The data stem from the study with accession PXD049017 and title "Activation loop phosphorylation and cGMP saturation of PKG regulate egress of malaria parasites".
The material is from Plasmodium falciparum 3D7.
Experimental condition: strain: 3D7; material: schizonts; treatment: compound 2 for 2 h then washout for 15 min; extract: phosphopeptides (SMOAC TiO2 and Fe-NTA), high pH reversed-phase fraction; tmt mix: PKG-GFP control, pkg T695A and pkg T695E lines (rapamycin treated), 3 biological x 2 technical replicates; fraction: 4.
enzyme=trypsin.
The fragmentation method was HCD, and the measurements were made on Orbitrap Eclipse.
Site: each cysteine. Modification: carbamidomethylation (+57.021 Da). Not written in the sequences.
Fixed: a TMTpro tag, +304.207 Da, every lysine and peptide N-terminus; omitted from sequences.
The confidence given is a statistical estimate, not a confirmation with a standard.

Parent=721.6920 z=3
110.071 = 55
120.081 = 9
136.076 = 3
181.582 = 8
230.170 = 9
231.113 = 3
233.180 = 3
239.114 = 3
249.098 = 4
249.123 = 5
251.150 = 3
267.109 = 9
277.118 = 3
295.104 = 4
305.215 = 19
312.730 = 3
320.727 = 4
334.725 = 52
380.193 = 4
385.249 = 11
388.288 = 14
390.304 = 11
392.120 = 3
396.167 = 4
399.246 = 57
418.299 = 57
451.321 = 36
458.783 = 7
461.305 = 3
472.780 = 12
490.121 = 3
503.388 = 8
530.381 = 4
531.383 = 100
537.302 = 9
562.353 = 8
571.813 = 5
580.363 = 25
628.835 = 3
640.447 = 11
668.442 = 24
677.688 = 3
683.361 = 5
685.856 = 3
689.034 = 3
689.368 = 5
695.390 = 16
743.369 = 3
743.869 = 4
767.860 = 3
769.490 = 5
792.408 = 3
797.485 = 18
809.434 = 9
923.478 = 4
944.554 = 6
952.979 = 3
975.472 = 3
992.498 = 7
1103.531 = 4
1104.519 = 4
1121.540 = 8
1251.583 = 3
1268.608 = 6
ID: LIHEFES[+79.9663]NNDEK (secure, 99%)
Elemental formula: C79[13C]14H146N19[15N]4O33P
Monoisotopic mass: 2162.0542 Da
Intensity explained: 85%
Backbone bonds with an ion: 11 of 11
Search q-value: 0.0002
Observed mass: 2162.054 Da
What each peak is:
110.071 = 55 (immonium H)
120.081 = 9 (immonium F)
136.076 = 3 (none)
181.582 = 8 (none)
230.170 = 9 (none)
231.113 = 3 (none)
233.180 = 3 (none)
239.114 = 3 (HE-CO internal)
249.098 = 4 (HE-H2O internal)
249.123 = 5 (EF-CO internal)
251.150 = 3 (IH internal)
267.109 = 9 (HE internal)
277.118 = 3 (EF internal)
295.104 = 4 (none)
305.215 = 19 (tag ion)
312.730 = 3 (none)
320.727 = 4 (none)
334.725 = 52 (b3++)
380.193 = 4 (IHE internal)
385.249 = 11 (none)
388.288 = 14 (none)
390.304 = 11 (a1)
392.120 = 3 (none)
396.167 = 4 (none)
399.246 = 57 (b4++)
418.299 = 57 (b1)
451.321 = 36 (y1)
458.783 = 7 (none)
461.305 = 3 (none)
472.780 = 12 (b5++)
490.121 = 3 (none)
503.388 = 8 (a2)
530.381 = 4 (none)
531.383 = 100 (b2)
537.302 = 9 (b6++)
562.353 = 8 (y2-H2O)
571.813 = 5 (b7-H3PO4++)
580.363 = 25 (y2)
628.835 = 3 (b8-H3PO4++)
640.447 = 11 (a3)
668.442 = 24 (b3)
677.688 = 3 (none)
683.361 = 5 (none)
685.856 = 3 (b9-H3PO4++)
689.034 = 3 (p-H3PO4+++)
689.368 = 5 (p-H3PO4+++ isotope)
695.390 = 16 (y3)
743.369 = 3 (b10-H3PO4++)
743.869 = 4 (b10-H3PO4++ isotope)
767.860 = 3 (y10-H3PO4++)
769.490 = 5 (a4)
792.408 = 3 (y4-NH3)
797.485 = 18 (b4)
809.434 = 9 (y4)
923.478 = 4 (y5)
944.554 = 6 (b5)
952.979 = 3 (none)
975.472 = 3 (none)
992.498 = 7 (y6-H3PO4)
1103.531 = 4 (none)
1104.519 = 4 (none)
1121.540 = 8 (y7-H3PO4)
1251.583 = 3 (none)
1268.608 = 6 (y8-H3PO4)